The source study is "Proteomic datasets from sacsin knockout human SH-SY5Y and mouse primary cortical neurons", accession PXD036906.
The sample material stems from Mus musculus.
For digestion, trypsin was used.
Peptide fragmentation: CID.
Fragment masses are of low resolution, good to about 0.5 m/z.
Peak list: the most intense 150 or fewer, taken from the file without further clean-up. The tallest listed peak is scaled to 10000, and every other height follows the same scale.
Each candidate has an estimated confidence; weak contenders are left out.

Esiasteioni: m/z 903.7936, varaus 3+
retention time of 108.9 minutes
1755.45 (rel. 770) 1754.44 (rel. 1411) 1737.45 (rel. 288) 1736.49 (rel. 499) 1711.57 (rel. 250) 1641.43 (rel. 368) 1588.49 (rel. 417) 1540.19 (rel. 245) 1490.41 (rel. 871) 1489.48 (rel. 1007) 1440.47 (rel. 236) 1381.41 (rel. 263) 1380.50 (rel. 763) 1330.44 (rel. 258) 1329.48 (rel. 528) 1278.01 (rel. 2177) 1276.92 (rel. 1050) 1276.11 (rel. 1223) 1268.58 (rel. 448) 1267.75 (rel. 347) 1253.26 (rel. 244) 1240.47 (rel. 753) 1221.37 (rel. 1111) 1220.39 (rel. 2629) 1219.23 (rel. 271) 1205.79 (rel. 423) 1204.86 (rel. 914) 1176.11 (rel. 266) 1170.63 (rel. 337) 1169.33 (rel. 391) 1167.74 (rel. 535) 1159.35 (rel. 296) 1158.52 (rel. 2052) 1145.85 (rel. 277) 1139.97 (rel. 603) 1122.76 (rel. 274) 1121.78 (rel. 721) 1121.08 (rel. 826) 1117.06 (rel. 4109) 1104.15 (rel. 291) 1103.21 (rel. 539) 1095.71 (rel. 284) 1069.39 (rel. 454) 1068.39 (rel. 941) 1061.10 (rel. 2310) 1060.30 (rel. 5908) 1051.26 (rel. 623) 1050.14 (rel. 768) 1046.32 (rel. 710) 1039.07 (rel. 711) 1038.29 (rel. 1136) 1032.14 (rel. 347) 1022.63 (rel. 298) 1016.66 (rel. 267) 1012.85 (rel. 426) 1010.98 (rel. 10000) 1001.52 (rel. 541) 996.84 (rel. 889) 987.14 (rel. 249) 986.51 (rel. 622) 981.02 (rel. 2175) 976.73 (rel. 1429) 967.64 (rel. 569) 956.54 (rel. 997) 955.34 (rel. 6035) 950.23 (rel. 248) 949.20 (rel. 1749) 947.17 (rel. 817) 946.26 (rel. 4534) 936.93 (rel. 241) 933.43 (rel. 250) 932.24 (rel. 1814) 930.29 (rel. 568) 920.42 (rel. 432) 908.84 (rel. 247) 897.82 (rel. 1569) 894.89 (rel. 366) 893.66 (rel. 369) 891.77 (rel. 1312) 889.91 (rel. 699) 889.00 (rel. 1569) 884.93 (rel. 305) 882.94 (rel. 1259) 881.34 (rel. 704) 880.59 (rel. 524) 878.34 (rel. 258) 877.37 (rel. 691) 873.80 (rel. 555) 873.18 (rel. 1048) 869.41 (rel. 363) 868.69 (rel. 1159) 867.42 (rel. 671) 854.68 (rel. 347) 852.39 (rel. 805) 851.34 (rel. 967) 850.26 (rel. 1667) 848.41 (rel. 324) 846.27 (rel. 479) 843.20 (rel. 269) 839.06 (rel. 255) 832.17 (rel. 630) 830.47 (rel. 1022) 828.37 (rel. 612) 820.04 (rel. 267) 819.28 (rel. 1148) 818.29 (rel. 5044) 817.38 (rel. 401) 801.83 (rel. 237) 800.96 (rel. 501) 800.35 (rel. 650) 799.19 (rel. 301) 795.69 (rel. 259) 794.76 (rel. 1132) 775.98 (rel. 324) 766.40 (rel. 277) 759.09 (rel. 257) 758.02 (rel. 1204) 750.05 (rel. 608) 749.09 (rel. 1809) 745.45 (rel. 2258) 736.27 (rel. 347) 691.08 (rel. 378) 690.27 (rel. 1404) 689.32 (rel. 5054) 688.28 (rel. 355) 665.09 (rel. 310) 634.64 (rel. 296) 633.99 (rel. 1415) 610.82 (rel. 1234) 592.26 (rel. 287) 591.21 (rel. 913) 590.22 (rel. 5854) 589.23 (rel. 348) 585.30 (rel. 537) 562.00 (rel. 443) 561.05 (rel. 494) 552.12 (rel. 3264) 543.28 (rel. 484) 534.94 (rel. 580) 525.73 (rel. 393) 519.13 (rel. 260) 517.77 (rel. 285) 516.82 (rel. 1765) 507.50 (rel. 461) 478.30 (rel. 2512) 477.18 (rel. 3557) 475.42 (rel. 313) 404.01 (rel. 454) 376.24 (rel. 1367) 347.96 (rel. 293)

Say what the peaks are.
| m/z | ion |
|---|---|
| 477.18 | y2+ |
| 590.22 | y3+ |
| 689.32 | y4+ |
| 818.29 | y5+ |
| 955.34 | y6+ |
| 1068.39 | y7+ |
| 1329.48 | y9+ |
| 1489.48 | y10+ |
| 745.45 | y10++ |
| 794.76 | y11++ |
| 830.47 | y12++ |
| 930.29 | y14++ |
| 981.02 | y15++ |
| 1038.29 | y16++ |
| 1204.86 | y19++ |
| 519.13 | b3+ |
| 633.99 | b4+ |
| 749.09 | b5+ |
| 850.26 | b6+ |
| 949.20 | b7+ |
| 1220.39 | b10+ |
| 610.82 | b10++ |
| 1380.50 | b11+ |
| 1641.43 | b13+ |
| 946.26 | b15++ |
| 1010.98 | b16++ |
| 1060.30 | b17++ |
| 1117.06 | b18++ |
| 800.35 | y5-H2O+ |
| 832.17 | b6-H2O+ |
| 868.69 | b14-H2O++ |
| 1158.52 | b19-H2O++ |
| 404.01 | a2+ |
| 897.82 | parent-H2O+++ |
| 591.21 | y3+ iso1 |
| 690.27 | y4+ iso1 |
| 750.05 | b5+ iso1 |
| 819.28 | y5+ iso1 |
| 851.34 | b6+ iso1 |
| 950.23 | b7+ iso1 |
| 956.54 | y6+ iso1 |
| 1069.39 | y7+ iso1 |
| 1221.37 | b10+ iso1 |
| 1330.44 | y9+ iso1 |
| 1381.41 | b11+ iso1 |
| 1490.41 | y10+ iso1 |

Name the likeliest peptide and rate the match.
(+229.16)-AMSDDTVTAVC(+57.02)C(+57.02)TLHEVITK(+229.16)
Assignment confidence: very strong

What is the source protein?
Catenin delta-2 (Ctnnd2, O35927), residues 976 to 995.

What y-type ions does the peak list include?
y2, y3, y4, y5, y6, y7, y9, y10, y11, y12, y14, y15, y16 and y19.

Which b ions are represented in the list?
b3, b4, b5, b6, b7, b10, b11, b13, b15, b16, b17 and b18.

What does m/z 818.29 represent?
That peak, m/z 818.29, is y5+: the last 5 residues (EVITK), charge 1+.